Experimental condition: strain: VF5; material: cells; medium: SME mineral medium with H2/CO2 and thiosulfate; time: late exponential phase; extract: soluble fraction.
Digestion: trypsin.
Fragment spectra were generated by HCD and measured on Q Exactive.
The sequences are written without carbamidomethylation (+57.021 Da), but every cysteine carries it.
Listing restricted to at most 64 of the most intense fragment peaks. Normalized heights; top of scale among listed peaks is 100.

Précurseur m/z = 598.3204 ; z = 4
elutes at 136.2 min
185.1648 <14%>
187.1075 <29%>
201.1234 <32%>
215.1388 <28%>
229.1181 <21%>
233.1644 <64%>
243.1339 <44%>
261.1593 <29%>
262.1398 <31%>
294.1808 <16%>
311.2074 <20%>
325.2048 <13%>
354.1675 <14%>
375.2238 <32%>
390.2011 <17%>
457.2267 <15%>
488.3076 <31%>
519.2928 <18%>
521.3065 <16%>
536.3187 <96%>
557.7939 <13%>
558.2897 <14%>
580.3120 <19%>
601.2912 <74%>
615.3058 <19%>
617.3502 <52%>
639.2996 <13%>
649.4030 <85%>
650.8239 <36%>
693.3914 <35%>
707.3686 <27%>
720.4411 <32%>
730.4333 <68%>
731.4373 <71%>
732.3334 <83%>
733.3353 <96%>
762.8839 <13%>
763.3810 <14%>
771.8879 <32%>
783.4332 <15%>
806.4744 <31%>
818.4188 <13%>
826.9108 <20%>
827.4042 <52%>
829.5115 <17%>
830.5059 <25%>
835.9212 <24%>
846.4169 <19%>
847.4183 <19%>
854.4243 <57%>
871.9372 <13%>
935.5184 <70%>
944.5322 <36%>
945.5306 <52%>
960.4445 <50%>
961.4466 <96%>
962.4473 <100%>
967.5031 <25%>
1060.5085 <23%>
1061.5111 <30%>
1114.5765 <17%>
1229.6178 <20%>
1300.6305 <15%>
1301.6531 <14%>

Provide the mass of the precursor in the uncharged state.
2389.252 Da = 4 × (m/z − 1.00728).

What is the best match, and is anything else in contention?
KPPVNIAQELADFLSKDETFK 0.99

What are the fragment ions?
294.1808  y2
325.2048  b6++
519.2928  b5-NH3
521.3065  internal PPVNI
536.3187  b5
557.7939  y9++
615.3058  y10++
639.2996  y5
649.4030  b6
650.8239  y11++
707.3686  y12++
720.4411  b7
762.8839  y13-H2O++
763.3810  y13-NH3++
771.8879  y13++
826.9108  y14-H2O++
827.4042  y14-NH3++
835.9212  y14++
854.4243  y7
967.5031  y8
1114.5765  y9
1300.6305  y11
Probably co-isolated: VRTEDMLDVIEILDK/3 at m/z 596.99, with y2 262.1398, y3 375.2238, y4 488.3076, b5 601.2912, y5 617.3502, y6 730.4333, b6 732.3334, y8 944.5322, b8 960.4445